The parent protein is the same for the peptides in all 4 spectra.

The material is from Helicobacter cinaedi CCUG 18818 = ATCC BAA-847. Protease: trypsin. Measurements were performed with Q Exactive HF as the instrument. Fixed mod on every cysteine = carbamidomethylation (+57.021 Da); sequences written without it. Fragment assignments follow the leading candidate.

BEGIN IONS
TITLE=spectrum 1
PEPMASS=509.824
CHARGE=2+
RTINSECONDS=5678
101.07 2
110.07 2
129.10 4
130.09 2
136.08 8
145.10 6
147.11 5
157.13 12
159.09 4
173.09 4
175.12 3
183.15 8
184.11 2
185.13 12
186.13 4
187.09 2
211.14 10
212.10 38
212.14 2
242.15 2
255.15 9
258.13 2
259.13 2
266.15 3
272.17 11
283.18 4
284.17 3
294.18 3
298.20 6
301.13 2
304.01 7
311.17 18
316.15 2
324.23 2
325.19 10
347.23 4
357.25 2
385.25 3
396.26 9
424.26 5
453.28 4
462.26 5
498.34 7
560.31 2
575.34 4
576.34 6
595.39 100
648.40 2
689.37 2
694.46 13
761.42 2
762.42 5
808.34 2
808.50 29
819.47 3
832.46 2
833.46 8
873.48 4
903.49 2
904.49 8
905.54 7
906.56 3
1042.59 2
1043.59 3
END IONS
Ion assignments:
175.12,y1+
272.17,y2+
385.25,y3+
498.34,y4+
595.39,y5+
298.20,y5++
694.46,y6+
808.50,y7+
453.28,y8++
211.14,b2+
325.19,b3+
424.26,b4+
255.15,y2-NH3+
183.15,a2+
396.26,a4+
184.11,int. PN-CO
212.10,int. PN
311.17,int. PNV
324.23,int. PLI
Top candidate: LPNVPLIPR
Conf.: very strong, 99%
Close rivals: n/a
Probable second peptide in the scan: IAAWIDSLK (2+, m/z 508.79): y1+ 147.11, b2+ 185.13, y3+ 347.23, y4+ 462.26, y5+ 575.34, y6+ 761.42, y7+ 832.46, y8+ 903.49

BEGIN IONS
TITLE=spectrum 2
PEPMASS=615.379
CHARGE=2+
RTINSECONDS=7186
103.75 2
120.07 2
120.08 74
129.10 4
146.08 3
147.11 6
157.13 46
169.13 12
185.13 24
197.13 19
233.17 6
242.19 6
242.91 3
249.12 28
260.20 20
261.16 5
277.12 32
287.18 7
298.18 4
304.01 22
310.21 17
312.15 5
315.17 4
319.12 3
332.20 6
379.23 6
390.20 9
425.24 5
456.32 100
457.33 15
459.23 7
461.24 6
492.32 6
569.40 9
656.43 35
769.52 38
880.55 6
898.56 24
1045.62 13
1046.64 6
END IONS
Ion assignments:
147.11,y1+
260.20,y2+
456.32,y4+
569.40,y5+
656.43,y6+
769.52,y7+
898.56,y8+
1045.62,y9+
185.13,b2+
332.20,b3+
461.24,b4+
129.10,y1-H2O+
242.19,y2-H2O+
880.55,y8-H2O+
157.13,a2+
169.13,int. PV-CO
197.13,int. PV
233.17,int. LF-CO
249.12,int. FE-CO
261.16,int. LF
277.12,int. FE
298.18,int. SIP
310.21,int. IPV
390.20,int. LFE
120.08,imm F
Top candidate: ALFELSIPVLK
Conf.: very strong, 99%
Close rivals: n/a

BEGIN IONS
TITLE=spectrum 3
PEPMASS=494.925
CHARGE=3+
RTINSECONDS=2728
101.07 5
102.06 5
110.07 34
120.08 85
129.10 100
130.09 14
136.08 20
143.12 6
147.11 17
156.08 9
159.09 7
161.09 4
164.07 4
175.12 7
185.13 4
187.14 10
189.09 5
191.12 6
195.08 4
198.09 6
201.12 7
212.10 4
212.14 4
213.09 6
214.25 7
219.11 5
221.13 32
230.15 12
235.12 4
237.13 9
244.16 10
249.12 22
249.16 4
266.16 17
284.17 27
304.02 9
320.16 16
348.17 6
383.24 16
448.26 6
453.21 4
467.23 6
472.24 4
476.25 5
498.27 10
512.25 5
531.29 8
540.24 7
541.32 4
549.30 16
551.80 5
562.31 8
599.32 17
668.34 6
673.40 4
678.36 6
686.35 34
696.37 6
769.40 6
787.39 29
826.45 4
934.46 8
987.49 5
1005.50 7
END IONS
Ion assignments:
147.11,y1+
284.17,y2+
383.24,y3+
498.27,y4+
599.32,y5+
686.35,y6+
787.39,y7+
934.46,y8+
1005.50,y9+
230.15,b2+
549.30,b5+
696.37,b6+
129.10,y1-H2O+
130.09,y1-NH3+
266.16,y2-H2O+
668.34,y6-H2O+
987.49,y9-H2O+
212.14,b2-H2O+
531.29,b5-H2O+
678.36,b6-H2O+
161.09,int. TS-CO
189.09,int. TS
191.12,int. FA-CO
219.11,int. FA
221.13,int. TF-CO
237.13,int. VH
249.12,int. TF
320.16,int. TFA
448.26,int. KTFA
467.23,int. TFAF
110.07,imm H
120.08,imm F
Top candidate: TKTFAFTSTDVHK
Conf.: very strong, 99%
Close rivals: n/a

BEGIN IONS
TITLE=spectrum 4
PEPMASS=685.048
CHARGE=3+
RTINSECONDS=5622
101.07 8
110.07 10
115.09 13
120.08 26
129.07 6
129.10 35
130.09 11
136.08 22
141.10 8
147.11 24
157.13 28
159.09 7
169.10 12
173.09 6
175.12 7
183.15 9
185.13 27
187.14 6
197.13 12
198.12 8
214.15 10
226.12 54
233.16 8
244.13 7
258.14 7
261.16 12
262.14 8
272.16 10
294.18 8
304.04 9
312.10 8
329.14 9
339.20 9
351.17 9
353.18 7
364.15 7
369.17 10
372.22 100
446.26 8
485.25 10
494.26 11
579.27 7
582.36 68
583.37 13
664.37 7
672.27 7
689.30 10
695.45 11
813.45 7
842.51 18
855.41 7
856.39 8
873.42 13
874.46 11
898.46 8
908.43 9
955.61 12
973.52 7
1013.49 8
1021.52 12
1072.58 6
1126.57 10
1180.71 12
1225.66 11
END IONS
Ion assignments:
147.11,y1+
372.22,y3+
582.36,y5+
695.45,y6+
842.51,y7+
1180.71,y10+
185.13,b2+
272.16,b3+
873.42,b8+
129.10,y1-H2O+
130.09,y1-NH3+
258.14,y2-NH3+
855.41,b8-H2O+
856.39,b8-NH3+
157.13,a2+
198.12,int. PQ-CO
226.12,int. PQ
233.16,int. IF-CO
261.16,int. IF
339.20,int. PQI
101.07,imm Q
120.08,imm F
Top candidate: IASMNNKNPQIFIPLPQK
Conf.: very strong, 99%
Close rivals: n/a

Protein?
TrkA C-terminal domain protein (HCBAA847_1986, A0AAI8MP63).

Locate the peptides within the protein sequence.
LPNVPLIPR (134-142), ALFELSIPVLK (330-340), TKTFAFTSTDVHK (445-457), IASMNNKNPQIFIPLPQK (458-475).

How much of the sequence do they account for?
51 of the 478 residues, or 11%.